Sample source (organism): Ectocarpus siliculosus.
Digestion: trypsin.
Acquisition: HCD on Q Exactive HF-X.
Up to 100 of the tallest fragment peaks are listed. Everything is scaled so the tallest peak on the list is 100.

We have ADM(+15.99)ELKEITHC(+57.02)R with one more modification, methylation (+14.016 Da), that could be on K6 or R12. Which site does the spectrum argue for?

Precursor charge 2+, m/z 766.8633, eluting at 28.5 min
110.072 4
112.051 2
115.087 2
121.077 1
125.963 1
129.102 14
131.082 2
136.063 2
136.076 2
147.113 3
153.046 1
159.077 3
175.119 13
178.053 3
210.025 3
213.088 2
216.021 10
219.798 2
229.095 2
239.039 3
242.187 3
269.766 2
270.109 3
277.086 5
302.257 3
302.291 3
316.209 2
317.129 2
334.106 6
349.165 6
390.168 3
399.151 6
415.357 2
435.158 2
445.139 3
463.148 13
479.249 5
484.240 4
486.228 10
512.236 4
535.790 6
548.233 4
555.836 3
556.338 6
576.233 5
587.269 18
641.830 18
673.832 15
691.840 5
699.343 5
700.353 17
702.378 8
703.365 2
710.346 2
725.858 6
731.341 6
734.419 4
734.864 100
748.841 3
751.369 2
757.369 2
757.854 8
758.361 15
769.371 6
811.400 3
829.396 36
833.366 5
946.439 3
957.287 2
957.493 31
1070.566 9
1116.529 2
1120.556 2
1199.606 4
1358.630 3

Looking at y4+ at 587.269, y5+ at 700.353 and y6+ at 829.396, the match is with R12, not with K6. site: R12 | peptide: ADM(+15.99)ELKEITHC(+57.02)R(+14.02).

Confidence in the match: almost certain
Peak assignments: 110.072 = Imm-H, 159.077 = a2+, 242.187 = internal LK, 270.109 = b3-CH4SO+, 277.086 = internal M(+15.99)E, 334.106 = b3+, 349.165 = y2+, 390.168 = internal M(+15.99)EL, 399.151 = b4-CH4SO+, 445.139 = b4-H2O+, 463.148 = b4+, 479.249 = y7++, 486.228 = y3+, 512.236 = b5-CH4SO+, 535.790 = y8++, 548.233 = a5+, 576.233 = b5+, 587.269 = y4+, 641.830 = y10-CH4SO++, 673.832 = y10++, 699.343 = y11-CH4SO++, 700.353 = y5+, 731.341 = y11++, 734.864 = precursor-CH4SO++, 757.854 = precursor-H2O++, 758.361 = precursor-H2O++ isotope, 769.371 = b7-CH4SO+, 829.396 = y6+, 833.366 = b7+, 957.493 = y7+, 1070.566 = y8+, 1120.556 = b10-CH4SO+, 1199.606 = y9+